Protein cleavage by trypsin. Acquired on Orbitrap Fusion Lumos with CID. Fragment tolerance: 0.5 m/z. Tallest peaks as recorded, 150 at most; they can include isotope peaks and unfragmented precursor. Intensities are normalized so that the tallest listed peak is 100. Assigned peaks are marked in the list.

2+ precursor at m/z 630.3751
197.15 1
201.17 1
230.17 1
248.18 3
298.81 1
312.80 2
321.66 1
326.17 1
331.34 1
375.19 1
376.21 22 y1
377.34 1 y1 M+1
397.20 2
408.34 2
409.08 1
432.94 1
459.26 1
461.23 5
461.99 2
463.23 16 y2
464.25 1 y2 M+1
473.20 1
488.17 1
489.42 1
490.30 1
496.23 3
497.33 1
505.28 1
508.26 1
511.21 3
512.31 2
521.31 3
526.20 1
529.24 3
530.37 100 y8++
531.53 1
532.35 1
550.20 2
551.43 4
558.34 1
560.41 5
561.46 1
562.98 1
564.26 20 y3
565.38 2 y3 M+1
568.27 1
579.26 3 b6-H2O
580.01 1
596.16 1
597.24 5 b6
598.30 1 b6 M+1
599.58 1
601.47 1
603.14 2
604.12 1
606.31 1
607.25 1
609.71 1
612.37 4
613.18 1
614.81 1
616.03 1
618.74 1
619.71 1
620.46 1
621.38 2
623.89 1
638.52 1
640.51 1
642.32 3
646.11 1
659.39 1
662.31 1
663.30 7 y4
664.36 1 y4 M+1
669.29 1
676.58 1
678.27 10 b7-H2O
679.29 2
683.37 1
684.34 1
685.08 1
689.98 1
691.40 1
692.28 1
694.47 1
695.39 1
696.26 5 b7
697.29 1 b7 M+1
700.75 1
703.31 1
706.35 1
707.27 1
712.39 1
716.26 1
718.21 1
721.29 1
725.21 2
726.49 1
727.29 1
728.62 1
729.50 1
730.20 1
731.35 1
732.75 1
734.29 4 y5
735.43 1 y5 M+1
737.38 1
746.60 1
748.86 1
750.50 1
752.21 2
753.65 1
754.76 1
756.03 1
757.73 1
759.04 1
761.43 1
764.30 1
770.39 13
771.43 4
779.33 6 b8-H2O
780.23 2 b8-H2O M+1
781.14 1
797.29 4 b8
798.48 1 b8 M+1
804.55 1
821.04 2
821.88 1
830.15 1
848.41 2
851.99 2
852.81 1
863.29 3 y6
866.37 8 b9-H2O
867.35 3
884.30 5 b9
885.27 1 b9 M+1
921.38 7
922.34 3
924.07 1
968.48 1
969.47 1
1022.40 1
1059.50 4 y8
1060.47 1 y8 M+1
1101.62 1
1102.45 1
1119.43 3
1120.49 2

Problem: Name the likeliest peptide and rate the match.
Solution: TVPVEAVTSK(tmt) (prob. 99%)

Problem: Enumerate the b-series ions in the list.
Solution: b6, b7, b8 and b9.

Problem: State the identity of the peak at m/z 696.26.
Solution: The peak at m/z 696.26 is the ion b7, which here means the first 7 residues (TVPVEAV), charge 1+.

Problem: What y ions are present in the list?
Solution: y1, y2, y3, y4, y5, y6 and y8.